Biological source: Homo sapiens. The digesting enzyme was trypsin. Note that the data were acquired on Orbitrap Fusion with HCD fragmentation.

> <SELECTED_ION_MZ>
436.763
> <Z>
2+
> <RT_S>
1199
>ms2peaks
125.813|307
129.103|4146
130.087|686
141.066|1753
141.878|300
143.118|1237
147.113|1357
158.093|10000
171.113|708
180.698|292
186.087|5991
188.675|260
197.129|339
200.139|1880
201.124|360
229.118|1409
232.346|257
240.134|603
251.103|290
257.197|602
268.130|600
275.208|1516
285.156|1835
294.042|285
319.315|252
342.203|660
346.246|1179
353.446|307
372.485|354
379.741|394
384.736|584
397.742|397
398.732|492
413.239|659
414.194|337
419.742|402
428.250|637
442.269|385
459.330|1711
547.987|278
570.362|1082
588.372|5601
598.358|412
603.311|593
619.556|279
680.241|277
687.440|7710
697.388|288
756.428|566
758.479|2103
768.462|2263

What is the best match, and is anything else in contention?
NAVELAKK
Probability correct: 0.99

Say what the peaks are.
147.113: y1, 275.208: y2, 346.246: y3, 459.330: y4, 588.372: y5, 687.440: y6, 758.479: y7, 379.741: y7++, 186.087: b2, 285.156: b3, 414.194: b4, 129.103: y1-H2O, 130.087: y1-NH3, 257.197: y2-H2O, 570.362: y5-H2O, 268.130: b3-NH3, 158.093: a2, 428.250: prec-NH3++, 143.118: internal AV-CO, 171.113: internal AV, 200.139: internal AK, 201.124: internal VE-CO, 229.118: internal VE, 342.203: internal VEL, 413.239: internal AVEL, 442.269: internal ELAK